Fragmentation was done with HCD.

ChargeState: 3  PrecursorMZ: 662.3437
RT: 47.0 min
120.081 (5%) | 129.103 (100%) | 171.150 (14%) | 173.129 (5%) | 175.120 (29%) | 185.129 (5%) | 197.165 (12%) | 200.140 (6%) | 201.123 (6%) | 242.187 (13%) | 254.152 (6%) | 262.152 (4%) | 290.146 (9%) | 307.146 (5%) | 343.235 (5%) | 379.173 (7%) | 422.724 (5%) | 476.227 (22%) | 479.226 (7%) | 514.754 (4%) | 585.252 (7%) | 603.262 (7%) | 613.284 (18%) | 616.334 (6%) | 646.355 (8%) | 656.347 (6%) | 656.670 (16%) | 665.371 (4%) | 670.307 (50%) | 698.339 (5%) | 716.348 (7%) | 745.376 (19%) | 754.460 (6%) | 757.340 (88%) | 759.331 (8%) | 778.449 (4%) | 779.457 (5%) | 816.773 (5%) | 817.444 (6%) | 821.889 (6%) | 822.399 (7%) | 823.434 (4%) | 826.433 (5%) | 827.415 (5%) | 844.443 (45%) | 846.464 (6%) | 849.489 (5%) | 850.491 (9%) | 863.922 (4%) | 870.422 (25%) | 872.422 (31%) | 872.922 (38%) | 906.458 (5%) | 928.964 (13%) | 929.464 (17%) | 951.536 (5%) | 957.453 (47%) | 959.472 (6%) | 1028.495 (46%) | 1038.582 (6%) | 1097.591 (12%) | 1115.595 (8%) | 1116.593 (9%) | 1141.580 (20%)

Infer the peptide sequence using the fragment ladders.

From precursor m/z 662.3437 and charge 3+, the neutral mass comes to 1984.009 Da.

Here is the y series, read from the C-terminus and starting from water plus a proton (19.018):
y1 175.120: +156.102 = R
y2 290.146: +115.026 = D
y3 476.227: +186.081 = W
y4 613.284: +137.057 = H
y5 670.307: +57.023 = G
y6 757.340: +87.033 = S
y7 870.422: +113.082 = L/I
y8 957.453: +87.031 = S
y9 1028.495: +71.042 = A
y10 1141.580: +113.085 = L/I
Mass difference, last y ion to MH+: 843.44 = an unassigned stretch

The b ions, taken from the N-terminus, build up from a proton (1.007):
b2 242.187: +241.180 = a mass that would fit K + L/I
b3 343.235: +101.048 = T
b ion 616.334: +273.099 = a mass that would fit C(+57.02) + L/I, or S + W
b ion 745.376: +129.042 = E
b ion 844.443: +99.067 = V
b ion 1115.595: +271.152 = an unassigned stretch

From these steps alone: [gap 241.180]T[gap 273.099]EVLASLSGHWDR. Mass does not tell L from I, so L stands for either.

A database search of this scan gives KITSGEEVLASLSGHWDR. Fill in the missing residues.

241.180 = KI (calculated 241.179)
273.099 = SGE (calculated 273.096)
Calculated mass 1984.001 Da; observed 1984.009 Da.

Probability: 99%
Fragment annotation: 175.120 -> y1, 290.146 -> y2, 476.227 -> y3, 613.284 -> y4, 307.146 -> y4 2+, 670.307 -> y5, 757.340 -> y6, 379.173 -> y6 2+, 870.422 -> y7, 957.453 -> y8, 1028.495 -> y9, 514.754 -> y9 2+, 1141.580 -> y10, 821.889 -> y15 2+, 872.422 -> y16 2+, 928.964 -> y17 2+, 242.187 -> b2, 343.235 -> b3, 616.334 -> b6, 745.376 -> b7, 844.443 -> b8, 422.724 -> b8 2+, 1115.595 -> b11, 826.433 -> b8-H2O, 827.415 -> b8-NH3, 1097.591 -> b11-H2O, 656.670 -> parent-NH3 3+, 173.129 -> internal-SL-CO, 185.129 -> internal-LA, 201.123 -> internal-SL, 872.922 -> y16 2+ M+1, 929.464 -> y17 2+ M+1, 1116.593 -> b11 M+1